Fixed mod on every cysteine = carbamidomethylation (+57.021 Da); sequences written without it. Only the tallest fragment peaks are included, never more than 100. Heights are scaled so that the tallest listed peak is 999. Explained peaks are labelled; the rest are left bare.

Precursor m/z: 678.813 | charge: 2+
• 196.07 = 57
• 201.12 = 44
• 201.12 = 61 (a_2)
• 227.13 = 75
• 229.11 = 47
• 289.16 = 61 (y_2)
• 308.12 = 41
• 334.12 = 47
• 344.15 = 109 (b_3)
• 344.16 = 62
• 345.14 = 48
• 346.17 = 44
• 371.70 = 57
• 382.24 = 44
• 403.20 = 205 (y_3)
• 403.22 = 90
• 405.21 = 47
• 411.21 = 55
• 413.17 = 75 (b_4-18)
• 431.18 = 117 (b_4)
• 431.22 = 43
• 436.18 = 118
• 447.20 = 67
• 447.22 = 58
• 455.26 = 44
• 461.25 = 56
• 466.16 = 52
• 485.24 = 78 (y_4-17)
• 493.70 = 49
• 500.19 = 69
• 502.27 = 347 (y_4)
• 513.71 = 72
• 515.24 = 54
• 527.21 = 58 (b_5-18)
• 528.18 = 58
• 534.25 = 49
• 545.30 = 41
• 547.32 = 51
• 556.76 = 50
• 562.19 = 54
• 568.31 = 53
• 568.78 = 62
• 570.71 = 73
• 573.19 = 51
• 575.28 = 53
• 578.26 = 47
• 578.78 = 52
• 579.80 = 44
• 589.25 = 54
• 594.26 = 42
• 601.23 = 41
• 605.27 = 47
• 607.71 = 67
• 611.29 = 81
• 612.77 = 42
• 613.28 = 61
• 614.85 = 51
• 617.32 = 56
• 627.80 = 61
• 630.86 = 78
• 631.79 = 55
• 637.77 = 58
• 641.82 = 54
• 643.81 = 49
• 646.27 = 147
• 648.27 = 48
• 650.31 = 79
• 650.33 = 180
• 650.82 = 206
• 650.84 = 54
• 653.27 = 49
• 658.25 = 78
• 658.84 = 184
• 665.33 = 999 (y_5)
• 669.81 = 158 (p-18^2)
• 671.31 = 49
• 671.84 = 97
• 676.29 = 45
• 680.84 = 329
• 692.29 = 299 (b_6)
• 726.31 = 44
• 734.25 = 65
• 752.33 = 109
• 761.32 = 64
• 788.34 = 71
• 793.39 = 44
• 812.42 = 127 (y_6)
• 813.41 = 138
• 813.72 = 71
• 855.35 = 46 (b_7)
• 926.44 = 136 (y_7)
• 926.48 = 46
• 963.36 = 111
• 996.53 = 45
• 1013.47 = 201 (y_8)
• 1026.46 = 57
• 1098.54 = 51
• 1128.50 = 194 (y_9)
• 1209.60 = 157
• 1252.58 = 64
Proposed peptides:
1. DLDSNFYVNNR 0.99
Modified residues: none; Theoretical neutral mass: 1355.6106 Da; Backbone bonds with an ion: 8 of 10; Source protein: TonB dependent receptor (CCNA_03615, A0A0H3CDK2); Location: 363-373; Taxon: Caulobacter vibrioides; Termini: one end was not made by the enzyme

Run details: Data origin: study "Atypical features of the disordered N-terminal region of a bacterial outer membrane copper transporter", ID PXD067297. The sample originates from Caulobacter vibrioides NA1000. Sample details: strain: NA1000; medium: PYE. The peptides come from proteins digested with trypsin. Acquisition was done on timsTOF Pro.